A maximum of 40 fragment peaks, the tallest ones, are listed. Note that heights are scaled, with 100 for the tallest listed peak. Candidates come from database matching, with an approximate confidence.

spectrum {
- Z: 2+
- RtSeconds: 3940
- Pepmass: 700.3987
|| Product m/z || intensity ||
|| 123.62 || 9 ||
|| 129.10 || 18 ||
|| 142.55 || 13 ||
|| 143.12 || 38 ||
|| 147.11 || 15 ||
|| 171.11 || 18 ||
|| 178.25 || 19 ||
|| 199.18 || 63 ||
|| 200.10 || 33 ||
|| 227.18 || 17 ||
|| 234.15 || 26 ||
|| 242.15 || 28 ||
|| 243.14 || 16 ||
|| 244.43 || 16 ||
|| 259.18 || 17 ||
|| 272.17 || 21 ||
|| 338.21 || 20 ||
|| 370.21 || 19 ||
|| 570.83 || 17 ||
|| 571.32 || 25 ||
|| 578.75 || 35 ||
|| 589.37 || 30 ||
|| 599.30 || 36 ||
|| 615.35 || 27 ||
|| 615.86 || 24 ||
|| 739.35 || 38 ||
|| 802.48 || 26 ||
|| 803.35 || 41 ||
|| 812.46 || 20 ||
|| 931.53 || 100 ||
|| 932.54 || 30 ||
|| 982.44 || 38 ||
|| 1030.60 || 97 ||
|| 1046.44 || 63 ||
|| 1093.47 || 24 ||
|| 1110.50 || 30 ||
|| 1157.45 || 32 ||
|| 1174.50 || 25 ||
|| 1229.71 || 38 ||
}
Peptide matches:
#1 GIAQVENVSNIKK [99%]
Modified residues: none
Chemical formula: C60H106N18O20
Precursor error: -0.2 ppm
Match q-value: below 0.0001
Source protein: Alpha-1,4 glucan phosphorylase (pygl-1, Q9N5U1)
Position in protein: 52-64
Species: Caenorhabditis elegans
Measured neutral mass: 1398.783 Da
Residues the ladder does not order: G1-I2, N7-V8, S9-K12
Fragment annotation:
129.10 y1-H2O
143.12 a2
147.11 y1
171.11 b2
242.15 b3
370.21 b4
570.83 y10-H2O++
571.32 y10-NH3++
589.37 y5
615.35 y11++
802.48 y7
931.53 y8
1030.60 y9
1229.71 y11

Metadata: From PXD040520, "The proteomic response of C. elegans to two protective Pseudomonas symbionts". The sample under study is from Caenorhabditis elegans. The sample: material: whole body; genotype: wild type; treatment: Pseudomonas lurida MYb11; time: 12 h post L4 (young adult); medium: peptone-free medium plates. Digestion was done with trypsin. Fragmentation: HCD; instrument: Orbitrap Fusion Lumos.